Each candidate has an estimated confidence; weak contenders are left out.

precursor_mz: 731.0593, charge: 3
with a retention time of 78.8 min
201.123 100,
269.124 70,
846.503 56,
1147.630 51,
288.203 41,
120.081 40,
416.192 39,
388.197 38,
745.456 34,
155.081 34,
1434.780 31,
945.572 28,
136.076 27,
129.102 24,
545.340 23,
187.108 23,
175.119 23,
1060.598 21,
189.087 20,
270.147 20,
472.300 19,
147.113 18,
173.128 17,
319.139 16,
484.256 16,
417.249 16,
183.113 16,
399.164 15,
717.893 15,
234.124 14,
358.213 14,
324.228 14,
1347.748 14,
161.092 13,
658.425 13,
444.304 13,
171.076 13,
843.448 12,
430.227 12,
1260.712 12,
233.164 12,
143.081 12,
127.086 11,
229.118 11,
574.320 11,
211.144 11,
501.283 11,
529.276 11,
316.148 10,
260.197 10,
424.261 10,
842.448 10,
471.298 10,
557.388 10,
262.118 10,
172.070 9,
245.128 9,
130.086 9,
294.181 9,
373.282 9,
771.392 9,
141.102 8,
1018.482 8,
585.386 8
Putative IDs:
#1 DLPGNFISSLSDVTSLKEIR, 99%
Elemental formula: C96H159N25O33
Theoretical neutral mass: 2190.1532 Da
Precursor error: +1.3 ppm
Explained intensity: 65%
Backbone bonds with an ion: 14 of 19
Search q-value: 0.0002
Protein's organism: Treponema denticola
Observed mass: 2190.156 Da
Stretches of unproven order: D1-L2, P3-I7
Ions assigned: 120.081 -> imm(F) | 127.086 -> int PG-CO | 155.081 -> int PG | 161.092 -> int TS-CO | 171.076 -> int TS-H2O | 172.070 -> int GN | 175.119 -> y1 | 189.087 -> int TS | 201.123 -> a2 | 211.144 -> int LP | 229.118 -> b2 | 234.124 -> int NF-CO | 262.118 -> int NF | 269.124 -> int PGN | 288.203 -> y2 | 316.148 -> int LSD | 319.139 -> int GNF | 416.192 -> int PGNF | 417.249 -> y3 | 529.276 -> int PGNFI | 545.340 -> y4 | 574.320 -> y10 2+ | 658.425 -> y5 | 717.893 -> y13 2+ | 745.456 -> y6 | 846.503 -> y7 | 945.572 -> y8 | 1060.598 -> y9 | 1147.630 -> y10 | 1260.712 -> y11 | 1347.748 -> y12 | 1434.780 -> y13

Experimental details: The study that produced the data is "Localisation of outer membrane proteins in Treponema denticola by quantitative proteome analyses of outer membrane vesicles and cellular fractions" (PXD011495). Origin (species): Treponema denticola ATCC 35405. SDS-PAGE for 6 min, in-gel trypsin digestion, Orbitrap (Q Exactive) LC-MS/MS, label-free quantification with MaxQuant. Conditions of this sample: strain: ATCC 35405. Digestion protease: trypsin. Measured on Q Exactive.